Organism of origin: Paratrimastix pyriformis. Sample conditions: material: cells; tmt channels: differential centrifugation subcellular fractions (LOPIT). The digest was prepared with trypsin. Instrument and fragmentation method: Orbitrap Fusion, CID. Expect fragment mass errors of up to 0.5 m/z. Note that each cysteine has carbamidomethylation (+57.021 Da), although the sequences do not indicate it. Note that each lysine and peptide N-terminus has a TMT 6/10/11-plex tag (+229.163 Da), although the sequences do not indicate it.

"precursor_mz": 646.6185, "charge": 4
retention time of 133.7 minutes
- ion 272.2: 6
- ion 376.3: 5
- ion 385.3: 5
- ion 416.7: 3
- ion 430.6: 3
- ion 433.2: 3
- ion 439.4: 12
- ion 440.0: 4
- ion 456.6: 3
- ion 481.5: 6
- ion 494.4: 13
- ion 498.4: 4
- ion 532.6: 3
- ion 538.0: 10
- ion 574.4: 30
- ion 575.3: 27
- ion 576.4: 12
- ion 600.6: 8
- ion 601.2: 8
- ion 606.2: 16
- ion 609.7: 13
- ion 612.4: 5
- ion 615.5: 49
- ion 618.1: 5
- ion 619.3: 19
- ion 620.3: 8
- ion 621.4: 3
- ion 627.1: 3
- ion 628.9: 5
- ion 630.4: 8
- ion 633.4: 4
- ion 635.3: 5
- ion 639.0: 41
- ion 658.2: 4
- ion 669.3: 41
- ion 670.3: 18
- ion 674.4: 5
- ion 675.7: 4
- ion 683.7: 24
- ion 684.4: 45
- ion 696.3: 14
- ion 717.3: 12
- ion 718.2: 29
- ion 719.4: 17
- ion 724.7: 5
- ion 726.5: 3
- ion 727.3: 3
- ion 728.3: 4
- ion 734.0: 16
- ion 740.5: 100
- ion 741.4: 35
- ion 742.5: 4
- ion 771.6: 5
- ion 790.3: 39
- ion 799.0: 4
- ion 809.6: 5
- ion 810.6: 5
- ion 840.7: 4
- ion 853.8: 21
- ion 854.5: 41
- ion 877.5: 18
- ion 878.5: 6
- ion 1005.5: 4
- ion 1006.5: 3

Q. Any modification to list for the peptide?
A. No, nothing to report.

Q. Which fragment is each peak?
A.
y2 +PR: 272.2
y3 +I: 385.3
y4 +I: 498.4
y5 +N: 612.4
y6 +G: 669.3
y7 +A: 740.5
y8 +H: 877.5
y8^2+: 439.4
y9 +Q: 1005.5
b2 +KM: 718.2
b5^2+ +NEL: 538.0
b6^2+ +Y: 619.3
b9^2+ +ELV: 790.3
b10^2+ +Q: 853.8
b11^3+ +H: 615.5
b12^3+ +A: 639.0
b14^3+ +GN: 696.3
b15^3+ +I: 734.0
y6 isotope: 670.3
b2 isotope: 719.4
y7 isotope: 741.4
y8 isotope: 878.5
y9 isotope: 1006.5

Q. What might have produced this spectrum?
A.
#1 KMNELYELVQHAGNIIPR (0.99)

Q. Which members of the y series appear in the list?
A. y2, y3, y4, y5, y6, y7, y8 and y9.

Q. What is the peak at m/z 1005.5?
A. That's y9 at m/z 1005.5, in other words the last 9 residues (QHAGNIIPR), charge 1+.

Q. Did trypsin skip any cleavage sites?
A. 1 missed: after K1.

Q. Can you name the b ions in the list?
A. b2, b5, b6, b9, b10, b11, b12, b14 and b15.